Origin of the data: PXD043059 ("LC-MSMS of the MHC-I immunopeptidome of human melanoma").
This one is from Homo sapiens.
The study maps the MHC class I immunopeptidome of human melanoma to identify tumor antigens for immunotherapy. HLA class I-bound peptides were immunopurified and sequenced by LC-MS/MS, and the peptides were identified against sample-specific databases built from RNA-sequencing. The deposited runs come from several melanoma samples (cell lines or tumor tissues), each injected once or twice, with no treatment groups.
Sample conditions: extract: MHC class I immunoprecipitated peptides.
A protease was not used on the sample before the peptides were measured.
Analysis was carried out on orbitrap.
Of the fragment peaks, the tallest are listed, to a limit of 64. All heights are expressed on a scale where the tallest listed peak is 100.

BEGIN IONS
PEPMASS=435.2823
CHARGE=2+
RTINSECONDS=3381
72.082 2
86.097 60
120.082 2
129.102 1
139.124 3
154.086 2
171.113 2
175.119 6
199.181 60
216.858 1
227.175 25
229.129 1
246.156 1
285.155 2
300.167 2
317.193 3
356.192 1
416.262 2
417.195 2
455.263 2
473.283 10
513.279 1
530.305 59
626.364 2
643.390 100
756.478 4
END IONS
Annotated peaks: 175.119 y1 | 246.156 y2 | 317.193 y3 | 416.262 y4 | 473.283 y5 | 530.305 y6 | 643.390 y7 | 756.478 y8 | 227.175 b2 | 229.129 y2-NH3 | 300.167 y3-NH3 | 513.279 y6-NH3 | 626.364 y7-NH3 | 199.181 a2 | 171.113 internal-IG | 285.155 internal-GGVA | 72.082 V immonium | 86.097 L/I immonium
What it could be:
1. LIIGGVAAR 99%
Modified residues: none
Chemical formula: C39H72N12O10
Explained intensity: 96%
Neutral mass: 868.550 Da